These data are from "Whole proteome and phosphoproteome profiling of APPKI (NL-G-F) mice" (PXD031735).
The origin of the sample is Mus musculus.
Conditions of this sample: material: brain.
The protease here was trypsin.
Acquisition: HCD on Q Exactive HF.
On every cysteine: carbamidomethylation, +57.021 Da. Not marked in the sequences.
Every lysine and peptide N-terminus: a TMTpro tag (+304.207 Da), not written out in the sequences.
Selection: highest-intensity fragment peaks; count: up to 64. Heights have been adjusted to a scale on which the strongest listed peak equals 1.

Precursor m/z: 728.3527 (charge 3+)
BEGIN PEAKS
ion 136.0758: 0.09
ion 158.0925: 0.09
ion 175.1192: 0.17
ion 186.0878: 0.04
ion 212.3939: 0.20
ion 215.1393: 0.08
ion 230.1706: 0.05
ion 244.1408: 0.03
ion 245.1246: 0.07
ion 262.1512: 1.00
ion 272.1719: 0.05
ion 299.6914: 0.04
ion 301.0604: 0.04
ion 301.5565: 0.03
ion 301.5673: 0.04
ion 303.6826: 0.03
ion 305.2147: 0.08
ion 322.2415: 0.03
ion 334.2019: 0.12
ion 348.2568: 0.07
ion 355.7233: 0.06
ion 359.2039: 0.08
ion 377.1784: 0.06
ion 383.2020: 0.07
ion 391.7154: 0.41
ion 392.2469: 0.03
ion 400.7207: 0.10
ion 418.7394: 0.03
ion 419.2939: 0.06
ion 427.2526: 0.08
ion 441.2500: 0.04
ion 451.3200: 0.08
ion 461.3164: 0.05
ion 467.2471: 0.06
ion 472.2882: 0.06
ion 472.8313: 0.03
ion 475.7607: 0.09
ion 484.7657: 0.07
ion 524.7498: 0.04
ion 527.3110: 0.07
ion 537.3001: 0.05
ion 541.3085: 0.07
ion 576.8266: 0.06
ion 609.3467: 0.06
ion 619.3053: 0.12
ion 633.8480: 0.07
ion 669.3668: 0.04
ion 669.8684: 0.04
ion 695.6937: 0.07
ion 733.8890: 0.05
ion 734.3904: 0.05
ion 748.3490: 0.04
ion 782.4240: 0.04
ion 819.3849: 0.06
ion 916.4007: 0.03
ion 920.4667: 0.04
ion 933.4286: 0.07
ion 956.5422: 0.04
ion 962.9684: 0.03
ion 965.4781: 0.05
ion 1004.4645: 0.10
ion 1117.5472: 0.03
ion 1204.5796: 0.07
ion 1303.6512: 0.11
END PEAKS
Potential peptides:
1. RHS[+79.9663]DVSLANAELEDSR: 99%
Molecular formula: C80[13C]7H145N26[15N]2O35P; Theoretical neutral mass: 2182.0340 Da; Share of listed intensity explained: 65%; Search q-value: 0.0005; Protein match: Regulating synaptic membrane exocytosis protein 2 (Rims2, Q9EQZ7); Observed mass: 2182.036 Da
Peaks accounted for:
- y1-NH3, 158.0925
- y1, 175.1192
- internal AN, 186.0878
- y2-H2O, 244.1408
- y2-NH3, 245.1246
- y2, 262.1512
- b2²⁺, 299.6914
- cleaved tag, 305.2147
- b3-H3PO4²⁺, 334.2019
- y3, 377.1784
- b4-H3PO4²⁺, 391.7154
- b5-H3PO4²⁺, 441.2500
- b1, 461.3164
- b6-H3PO4²⁺, 484.7657
- b6-H2O²⁺, 524.7498
- b7-H3PO4²⁺, 541.3085
- b8-H3PO4²⁺, 576.8266
- y5, 619.3053
- b9-H3PO4²⁺, 633.8480
- b10-H3PO4²⁺, 669.3668
- b10-H3PO4²⁺ 13C, 669.8684
- prec-H3PO4³⁺, 695.6937
- b11-H3PO4²⁺, 733.8890
- b11-H3PO4²⁺ 13C, 734.3904
- y6, 748.3490
- b4-H3PO4, 782.4240
- y7, 819.3849
- y8-NH3, 916.4007
- y8, 933.4286
- y9, 1004.4645
- y10, 1117.5472
- y11, 1204.5796
- y12, 1303.6512